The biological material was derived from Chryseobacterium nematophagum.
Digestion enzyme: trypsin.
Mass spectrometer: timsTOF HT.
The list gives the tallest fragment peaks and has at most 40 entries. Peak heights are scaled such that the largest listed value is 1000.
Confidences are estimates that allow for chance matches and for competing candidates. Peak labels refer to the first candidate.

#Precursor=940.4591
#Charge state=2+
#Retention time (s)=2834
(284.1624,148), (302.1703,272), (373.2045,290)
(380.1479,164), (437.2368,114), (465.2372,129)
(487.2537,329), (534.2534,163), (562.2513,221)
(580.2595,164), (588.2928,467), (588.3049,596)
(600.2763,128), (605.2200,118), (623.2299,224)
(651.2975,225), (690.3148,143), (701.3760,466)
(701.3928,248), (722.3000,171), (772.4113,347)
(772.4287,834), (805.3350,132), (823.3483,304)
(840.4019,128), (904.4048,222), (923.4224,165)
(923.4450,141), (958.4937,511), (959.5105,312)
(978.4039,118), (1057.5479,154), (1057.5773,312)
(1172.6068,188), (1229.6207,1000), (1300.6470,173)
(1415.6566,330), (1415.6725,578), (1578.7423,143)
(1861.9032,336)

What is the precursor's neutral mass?
By the relation M = (m/z − 1.00728) × 2, M is 1878.904 Da.

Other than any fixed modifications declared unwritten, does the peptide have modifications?
Nope.

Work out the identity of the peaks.
1229.6207 [y11+], 1415.6725 [y13+], 958.4937 [y8+], 588.2928 [y5+], 701.3760 [y6+], 772.4113 [y7+], 487.2537 [y4+], 1057.5773 [y9+], 823.3483 [b8+], 373.2045 [y3+], 302.1703 [b3+], 651.2975 [b6+], 904.4048 [b9-H2O+], 562.2513 [b5-H2O+], 1172.6068 [y10+], 1300.6470 [y12+], 580.2595 [b5+], 284.1624 [b3-H2O+], 690.3148 [b7-H2O+], 1578.7423 [y14+], 805.3350 [b8-H2O+], 465.2372 [b4+], 840.4019 [y15++], 437.2368 [a4+]

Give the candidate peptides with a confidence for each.
SLTYDAGDVWAITNPEK
Estimated probability: 0.99

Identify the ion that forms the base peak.
m/z 1229.6207 is labelled y11+, which refers to the last 11 residues (GDVWAITNPEK), charge 1+.